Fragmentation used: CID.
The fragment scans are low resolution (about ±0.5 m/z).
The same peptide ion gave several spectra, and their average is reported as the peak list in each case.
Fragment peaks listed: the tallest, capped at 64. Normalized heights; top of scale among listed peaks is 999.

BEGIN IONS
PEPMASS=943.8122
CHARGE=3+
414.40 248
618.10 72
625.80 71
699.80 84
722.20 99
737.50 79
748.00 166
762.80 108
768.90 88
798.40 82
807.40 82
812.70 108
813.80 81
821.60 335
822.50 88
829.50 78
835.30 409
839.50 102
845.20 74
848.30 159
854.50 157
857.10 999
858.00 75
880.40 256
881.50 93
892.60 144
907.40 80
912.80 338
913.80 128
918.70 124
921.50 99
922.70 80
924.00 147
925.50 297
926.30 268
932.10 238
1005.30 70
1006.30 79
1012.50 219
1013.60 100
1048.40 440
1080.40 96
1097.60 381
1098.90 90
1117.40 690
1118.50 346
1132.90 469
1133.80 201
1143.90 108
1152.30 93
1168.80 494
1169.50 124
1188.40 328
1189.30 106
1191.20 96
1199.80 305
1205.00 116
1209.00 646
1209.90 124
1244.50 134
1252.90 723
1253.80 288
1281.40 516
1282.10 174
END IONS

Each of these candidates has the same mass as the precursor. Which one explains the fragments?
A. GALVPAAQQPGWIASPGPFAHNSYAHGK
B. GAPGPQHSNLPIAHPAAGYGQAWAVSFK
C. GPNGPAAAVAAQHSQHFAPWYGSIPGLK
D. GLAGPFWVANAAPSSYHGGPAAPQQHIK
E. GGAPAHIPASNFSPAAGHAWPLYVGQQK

C; GPNGPAAAVAAQHSQHFAPWYGSIPGLK. Matched b and y fragment ions: 2 for A, 3 for B, 18 for C, 6 for D and 5 for E.

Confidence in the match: 99%
Fragment ions: b8-H2O = 618.10, b16++ = 748.00, b17++ = 821.60, y24+++ or y15-H2O++ = 835.30, y25+++ = 854.50, b18++ = 857.10, y26+++ = 892.60, y16++ = 912.80, b12 = 1005.30, y18++ = 1012.50, y19++ = 1048.40, b21++ = 1080.40, y20++ = 1097.60, y10 = 1117.40, y10 13C = 1118.50, y21++ = 1132.90, b23++ = 1152.30, y22++ = 1168.80, y11 = 1188.40, y11 13C = 1189.30, b24++ = 1209.00, y24++ = 1252.90, y25++ = 1281.40